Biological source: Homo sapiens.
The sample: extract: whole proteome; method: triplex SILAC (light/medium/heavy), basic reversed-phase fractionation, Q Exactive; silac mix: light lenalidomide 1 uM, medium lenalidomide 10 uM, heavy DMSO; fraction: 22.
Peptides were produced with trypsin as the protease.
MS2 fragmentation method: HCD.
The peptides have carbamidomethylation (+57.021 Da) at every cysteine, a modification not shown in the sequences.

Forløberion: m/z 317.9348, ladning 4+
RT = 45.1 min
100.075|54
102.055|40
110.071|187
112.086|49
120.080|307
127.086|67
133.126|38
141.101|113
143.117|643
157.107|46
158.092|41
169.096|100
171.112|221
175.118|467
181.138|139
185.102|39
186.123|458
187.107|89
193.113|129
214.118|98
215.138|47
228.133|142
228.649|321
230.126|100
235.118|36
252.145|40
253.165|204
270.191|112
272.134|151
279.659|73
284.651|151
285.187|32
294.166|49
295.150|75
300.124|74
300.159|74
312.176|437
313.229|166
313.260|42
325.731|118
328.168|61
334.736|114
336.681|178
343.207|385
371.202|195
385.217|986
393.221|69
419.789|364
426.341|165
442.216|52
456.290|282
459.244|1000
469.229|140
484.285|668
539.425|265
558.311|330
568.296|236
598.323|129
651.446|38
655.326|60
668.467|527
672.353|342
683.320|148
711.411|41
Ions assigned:
175.118 → y1
312.176 → y2
459.244 → y3
230.126 → y3++
558.311 → y4
279.659 → y4++
672.353 → y5
336.681 → y5++
393.221 → y6++
270.191 → b2
385.217 → b3
193.113 → b3++
484.285 → b4
711.411 → b6
157.107 → y1-H2O
158.092 → y1-NH3
294.166 → y2-H2O
295.150 → y2-NH3
442.216 → y3-NH3
655.326 → y5-NH3
328.168 → y5-NH3++
253.165 → b2-NH3
127.086 → b2-NH3++
456.290 → a4
186.123 → internal NV-CO
214.118 → internal NV
228.133 → internal IN
272.134 → internal RD
371.202 → internal RDV
110.071 → Imm-H
112.086 → Imm-R-NH3
120.080 → Imm-F
Possible peptides:
#1 IRDVINVFHR: high, 99%
Modified residues: none
Elemental formula: C57H93N19O14
Protein: Cyclin-L2 (CCNL2, Q96S94)
Residues: 141-150
Taxon: Homo sapiens
Measured neutral mass: 1267.710 Da
Order not fixed by the main ion series: I1-R2